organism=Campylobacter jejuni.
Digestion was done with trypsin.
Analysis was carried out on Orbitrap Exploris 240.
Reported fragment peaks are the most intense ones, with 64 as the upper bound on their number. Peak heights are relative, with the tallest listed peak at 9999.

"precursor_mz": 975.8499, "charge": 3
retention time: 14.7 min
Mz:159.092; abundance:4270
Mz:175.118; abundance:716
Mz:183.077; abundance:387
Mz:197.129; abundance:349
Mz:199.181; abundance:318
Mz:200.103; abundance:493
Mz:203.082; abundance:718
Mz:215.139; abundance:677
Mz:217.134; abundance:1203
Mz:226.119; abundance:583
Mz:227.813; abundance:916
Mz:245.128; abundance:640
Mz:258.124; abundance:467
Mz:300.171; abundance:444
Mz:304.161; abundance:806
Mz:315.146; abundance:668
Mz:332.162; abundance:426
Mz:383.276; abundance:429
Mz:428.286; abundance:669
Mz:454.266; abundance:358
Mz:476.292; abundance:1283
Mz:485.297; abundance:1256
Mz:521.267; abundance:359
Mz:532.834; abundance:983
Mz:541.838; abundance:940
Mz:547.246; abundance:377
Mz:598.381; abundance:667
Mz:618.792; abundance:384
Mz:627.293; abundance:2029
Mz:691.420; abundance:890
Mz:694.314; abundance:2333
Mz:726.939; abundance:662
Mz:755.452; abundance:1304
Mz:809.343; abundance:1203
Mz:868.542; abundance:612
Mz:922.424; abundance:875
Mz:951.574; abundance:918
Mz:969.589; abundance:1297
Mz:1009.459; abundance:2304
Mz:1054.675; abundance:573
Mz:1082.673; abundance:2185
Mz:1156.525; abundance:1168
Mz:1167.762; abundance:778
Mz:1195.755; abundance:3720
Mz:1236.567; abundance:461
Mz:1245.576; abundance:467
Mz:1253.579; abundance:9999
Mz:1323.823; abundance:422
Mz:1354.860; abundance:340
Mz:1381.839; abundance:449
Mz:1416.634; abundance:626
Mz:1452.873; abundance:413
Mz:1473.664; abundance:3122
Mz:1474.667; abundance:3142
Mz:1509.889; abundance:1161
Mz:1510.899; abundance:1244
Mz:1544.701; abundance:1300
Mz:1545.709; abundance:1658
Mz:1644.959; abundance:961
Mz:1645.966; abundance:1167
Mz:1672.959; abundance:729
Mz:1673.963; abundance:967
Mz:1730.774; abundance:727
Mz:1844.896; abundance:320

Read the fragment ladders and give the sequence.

The uncharged mass of the precursor at m/z 975.8499 (3+) is 2924.528 Da.

y ions: C-terminus first, starting mass water plus a proton (19.018):
y1 175.118: +156.100 = R
y2 304.161: +129.043 = E
y4 547.246: +243.085 = perhaps D + Q, or E + N, or G + W (order unknown)
y5 694.314: +147.068 = F
y6 809.343: +115.029 = D
y7 922.424: +113.081 = L/I
y8 1009.459: +87.035 = S
y9 1156.525: +147.066 = F
y10 1253.579: +97.054 = P
y11 1416.634: +163.055 = Y
y12 1473.664: +57.030 = G
y13 1544.701: +71.037 = A
y14 1730.774: +186.073 = W
From the last y ion to the whole peptide (MH+): 1194.76 = an unassigned stretch

Starting from a proton (1.007), the b series reads from the N-terminus:
b(n) 383.276: +382.269 = an unassigned stretch
b(n) 755.452: +372.176 = a mass that would fit W + W
b(n) 868.542: +113.090 = L/I
b(n) 969.589: +101.047 = T
b(n) 1082.673: +113.084 = L/I
b(n) 1195.755: +113.082 = L/I
b(n) 1381.839: +186.084 = W
b(n) 1452.873: +71.034 = A
b(n) 1509.889: +57.016 = G
b(n) 1672.959: +163.070 = Y

Combined: [gap 382.269][gap 372.176]LTLLWAGYPFSLDF[gap 243.085]ER. These steps give only the mass of each gap. I and L are not distinguished.

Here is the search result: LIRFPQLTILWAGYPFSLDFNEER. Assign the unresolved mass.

382.269 = LIR (calculated 382.269)
372.176 = FPQ (calculated 372.180)
243.085 = NE (calculated 243.086)
Calculated mass 2924.523 Da; observed 2924.528 Da.

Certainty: 99%
Ion assignments:
W immonium 159.092
y1 175.118
internal-LT-18 197.129
a2 199.181
internal-LT 215.139
internal-FP-28 217.134
internal-PQ 226.119
internal-FP 245.128
internal-WA 258.124
internal-LW 300.171
y2 304.161
internal-WAG 315.146
internal-PFS 332.162
b3 383.276
b8-18^2 476.292
b8^2 485.297
b9-18^2 532.834
b9^2 541.838
y4 547.246
b10^2 598.381
y10^2 627.293
b11^2 691.420
y5 694.314
b12^2 726.939
b6 755.452
y6 809.343
b7 868.542
y7 922.424
b8-18 951.574
b8 969.589
y8 1009.459
a9 1054.675
b9 1082.673
y9 1156.525
a10 1167.762
b10 1195.755
y10 1253.579
b11 1381.839
y11 1416.634
b12 1452.873
y12 1473.664
y12+i 1474.667
b13 1509.889
b13+i 1510.899
y13 1544.701
y13+i 1545.709
a14 1644.959
a14+i 1645.966
b14 1672.959
b14+i 1673.963
y14 1730.774